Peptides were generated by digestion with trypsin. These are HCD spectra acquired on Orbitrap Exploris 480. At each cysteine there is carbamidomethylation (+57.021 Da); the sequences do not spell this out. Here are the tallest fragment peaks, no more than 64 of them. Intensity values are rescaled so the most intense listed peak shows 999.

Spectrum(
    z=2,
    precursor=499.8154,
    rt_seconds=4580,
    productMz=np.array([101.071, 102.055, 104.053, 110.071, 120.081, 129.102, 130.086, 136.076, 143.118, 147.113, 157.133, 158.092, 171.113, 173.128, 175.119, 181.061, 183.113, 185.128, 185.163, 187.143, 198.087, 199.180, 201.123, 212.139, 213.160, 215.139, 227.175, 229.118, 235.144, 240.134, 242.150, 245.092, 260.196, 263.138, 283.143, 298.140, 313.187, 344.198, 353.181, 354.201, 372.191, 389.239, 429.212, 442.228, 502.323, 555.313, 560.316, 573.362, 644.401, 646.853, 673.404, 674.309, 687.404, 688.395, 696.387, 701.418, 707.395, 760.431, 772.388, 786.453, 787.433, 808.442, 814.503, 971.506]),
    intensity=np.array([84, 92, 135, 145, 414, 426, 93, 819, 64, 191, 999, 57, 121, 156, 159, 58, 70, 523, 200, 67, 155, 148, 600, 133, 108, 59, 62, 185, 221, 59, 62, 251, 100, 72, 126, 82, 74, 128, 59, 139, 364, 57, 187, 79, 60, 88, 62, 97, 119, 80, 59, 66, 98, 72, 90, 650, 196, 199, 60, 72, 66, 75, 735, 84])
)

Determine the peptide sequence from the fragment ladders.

Converting the precursor at m/z 499.8154 (2+) to neutral mass gives 997.616 Da.

y series, read from the C-terminus, beginning at water plus a proton (19.018):
y1 147.113: +128.095 = K
y2 260.196: +113.083 = L/I
y3 389.239: +129.043 = E
y4 502.323: +113.084 = L/I
y5 573.362: +71.039 = A
y6 644.401: +71.039 = A
y7 701.418: +57.017 = G
y8 814.503: +113.085 = L/I
Step from the last y ion to MH+: 184.12 = perhaps A + L/I (order unknown)

Partial sequence: <gap 184.12>LGAALELK. L = Leu or Ile.

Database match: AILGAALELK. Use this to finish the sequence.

- AI: calculated 184.121, observed 184.12
Peptide mass: 997.617 Da (calculated).

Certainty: 99%
Fragment matches: 157.133 [a(2)], 814.503 [y(8)], 701.418 [y(7)], 185.128 [b(2)], 129.102 [y(1)-H2O], 147.113 [y(1)], 644.401 [y(6)], 260.196 [y(2)], 573.362 [y(5)], 130.086 [y(1)-NH3], 102.055 [immonium E], 313.187 [int. LGAA], 242.150 [int. LGA], 502.323 [y(4)], 389.239 [y(3)]